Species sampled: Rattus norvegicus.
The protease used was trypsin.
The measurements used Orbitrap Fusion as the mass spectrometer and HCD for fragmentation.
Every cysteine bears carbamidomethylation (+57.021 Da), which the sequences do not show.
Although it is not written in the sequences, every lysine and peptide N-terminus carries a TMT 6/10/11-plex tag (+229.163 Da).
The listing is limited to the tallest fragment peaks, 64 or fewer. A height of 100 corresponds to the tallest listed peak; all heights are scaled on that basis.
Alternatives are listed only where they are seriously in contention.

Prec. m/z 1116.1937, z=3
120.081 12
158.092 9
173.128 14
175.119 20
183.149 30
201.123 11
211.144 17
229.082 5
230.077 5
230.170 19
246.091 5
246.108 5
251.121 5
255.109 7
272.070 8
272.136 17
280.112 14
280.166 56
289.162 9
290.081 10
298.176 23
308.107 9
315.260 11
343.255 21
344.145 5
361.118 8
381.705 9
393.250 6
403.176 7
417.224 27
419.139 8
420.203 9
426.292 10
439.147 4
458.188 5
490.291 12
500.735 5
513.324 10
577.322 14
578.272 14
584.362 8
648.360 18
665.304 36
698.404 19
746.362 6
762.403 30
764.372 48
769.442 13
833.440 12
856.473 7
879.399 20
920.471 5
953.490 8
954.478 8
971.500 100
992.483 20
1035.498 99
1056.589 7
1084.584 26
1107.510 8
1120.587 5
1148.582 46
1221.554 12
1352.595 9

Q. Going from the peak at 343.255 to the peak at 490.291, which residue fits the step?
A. Observed difference: 147.036. Matching residue: methionine (M) with oxidation. Residue mass: 147.035.

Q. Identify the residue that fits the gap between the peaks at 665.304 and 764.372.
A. The separation is 99.068, consistent with valine (V) at residue mass 99.068.

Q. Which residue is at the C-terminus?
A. Arginine [R].

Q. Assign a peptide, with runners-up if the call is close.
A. LM(ox)SANASDLPLSIECFMNDIDVSGTMNR
Confidence: near certain

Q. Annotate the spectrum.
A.
- 971.500: b8-CH4SO
- 1035.498: b8
- 280.166: internal-PLS-H2O
- 764.372: y7
- 1148.582: b9
- 665.304: y6
- 183.149: internal-LP-CO
- 762.403: b5
- 1084.584: b9-CH4SO
- 298.176: internal-PLS
- 343.255: b1
- 992.483: y9
- 879.399: y8
- 175.119: y1
- 698.404: b5-CH4SO
- 230.170: intact tag
- 648.360: b4
- 272.136: y2-NH3
- 211.144: internal-LP
- 173.128: internal-LS-CO
- 280.112: internal-CF-CO
- 577.322: b3
- 578.272: y5
- 769.442: b6-CH4SO
- 490.291: b2
- 833.440: b6
- 1221.554: y11
- 120.081: imm F
- 315.260: a1
- 201.123: internal-LS
- 290.081: internal-EC
- 426.292: b2-CH4SO
- 513.324: b3-CH4SO
- 1352.595: y12
- 158.092: y1-NH3
- 289.162: y2
- 420.203: y3
- 308.107: internal-CF
- 361.118: internal-MND
- 584.362: b4-CH4SO
- 1107.510: y10
- 272.070: internal-EC-H2O
- 856.473: b7-CH4SO
- 403.176: y3-NH3
- 746.362: y7-H2O
- 1120.587: a9
- 920.471: b7
- 230.077: internal-ND
- 246.108: internal-SGT
- 458.188: internal-NDID
- 246.091: internal-MN
- 344.145: internal-DID
- 439.147: internal-CFM

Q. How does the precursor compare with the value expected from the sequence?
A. The theoretical value, m/z 1116.1924, yields a relative error of +1.2 ppm.

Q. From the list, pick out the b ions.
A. b1, b2, b3, b4, b5, b6, b7, b8 and b9.